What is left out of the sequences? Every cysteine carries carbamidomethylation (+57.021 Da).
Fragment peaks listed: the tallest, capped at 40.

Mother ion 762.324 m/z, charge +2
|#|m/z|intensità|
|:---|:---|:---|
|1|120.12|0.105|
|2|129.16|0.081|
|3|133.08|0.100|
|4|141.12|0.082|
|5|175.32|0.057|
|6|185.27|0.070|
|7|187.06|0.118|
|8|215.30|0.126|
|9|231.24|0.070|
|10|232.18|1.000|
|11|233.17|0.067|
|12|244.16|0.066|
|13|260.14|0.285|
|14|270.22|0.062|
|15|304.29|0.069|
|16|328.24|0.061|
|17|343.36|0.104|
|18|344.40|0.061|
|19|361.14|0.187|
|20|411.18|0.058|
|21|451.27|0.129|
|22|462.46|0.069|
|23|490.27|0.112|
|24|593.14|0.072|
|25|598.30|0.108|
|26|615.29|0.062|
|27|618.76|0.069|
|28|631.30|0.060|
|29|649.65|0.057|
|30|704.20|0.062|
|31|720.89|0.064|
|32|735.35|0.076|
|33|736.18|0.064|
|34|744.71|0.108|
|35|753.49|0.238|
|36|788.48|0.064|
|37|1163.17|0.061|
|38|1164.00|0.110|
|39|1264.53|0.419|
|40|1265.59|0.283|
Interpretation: CVTEECFFFER 0.99
Mods: only the fixed ones; Formula: C67H94N16O21S2; Theoretical neutral mass: 1522.6221 Da; Share of listed intensity explained: 60%; Cleavages seen: 7 of 10; Protein: Fibroblast growth factor 2 (Fgf2, P15655); Protein positions: 95-105; Protein's organism: Mus musculus; Precursor neutral mass: 1522.633 Da; Residues whose order the peaks leave open: C1-V2, E5-F7
Peaks accounted for: [(120.12, "immonium F"), (133.08, "a1+"), (175.32, "y1+"), (232.18, "a2+"), (260.14, "b2+"), (304.29, "y2+"), (361.14, "b3+"), (451.27, "y3+"), (490.27, "b4+"), (598.30, "y4+"), (753.49, "parent-H2O++"), (1264.53, "y9+"), (1265.59, "y9+ isotope")]

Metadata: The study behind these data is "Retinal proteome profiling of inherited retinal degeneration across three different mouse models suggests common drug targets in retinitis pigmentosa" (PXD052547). Organism of origin: Mus musculus. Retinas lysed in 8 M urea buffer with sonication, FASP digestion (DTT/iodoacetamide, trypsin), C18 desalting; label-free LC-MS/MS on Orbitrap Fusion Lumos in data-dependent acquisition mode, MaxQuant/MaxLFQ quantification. Conditions of this sample: material: retina; genotype: RhoP23H/WT heterozygous; health: retinitis pigmentosa model (autosomal dominant). Peptides were generated by digestion with trypsin. Recorded with HCD fragmentation (instrument: Orbitrap Fusion Lumos). Fragments were measured at unit resolution, so match them within 0.5 m/z.